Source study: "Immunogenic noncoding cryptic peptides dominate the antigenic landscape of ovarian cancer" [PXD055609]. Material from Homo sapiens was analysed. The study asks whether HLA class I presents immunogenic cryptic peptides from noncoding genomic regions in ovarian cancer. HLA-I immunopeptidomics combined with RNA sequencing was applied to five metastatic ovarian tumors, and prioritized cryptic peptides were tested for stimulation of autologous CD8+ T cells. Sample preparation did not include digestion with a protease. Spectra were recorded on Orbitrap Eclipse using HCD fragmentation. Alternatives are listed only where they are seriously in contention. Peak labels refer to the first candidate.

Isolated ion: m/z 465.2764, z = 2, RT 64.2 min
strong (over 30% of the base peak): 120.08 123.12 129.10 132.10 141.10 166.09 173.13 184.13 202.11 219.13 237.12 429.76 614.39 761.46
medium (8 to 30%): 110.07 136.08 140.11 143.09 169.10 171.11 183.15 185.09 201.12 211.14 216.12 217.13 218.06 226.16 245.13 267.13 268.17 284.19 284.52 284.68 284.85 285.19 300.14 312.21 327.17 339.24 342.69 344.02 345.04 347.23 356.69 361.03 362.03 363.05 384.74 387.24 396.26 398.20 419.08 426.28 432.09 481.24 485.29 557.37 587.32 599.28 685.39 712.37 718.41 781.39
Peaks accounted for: {"132.10": "y1 +I", "219.13": "y2 +S", "347.23": "y3 +K", "557.37": "y5 +PI", "614.39": "y6 +G", "761.46": "y7 +F", "429.76": "y8++ +P", "169.10": "b2 +AP", "201.12": "y2-H2O", "141.10": "a2", "268.17": "GPI internal", "339.24": "PIK internal", "396.26": "GPIK internal", "120.08": "imm. F"}
Matches: {"APFGPIKSI": "99%"}
Calculated monoisotopic mass: 928.5382 Da | Error: +0.0 ppm | Bonds covered: 7 of 8 | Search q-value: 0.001 | Protein's organism: Homo sapiens | Precursor neutral mass: 928.538 Da | Order taken from the database: P5-I6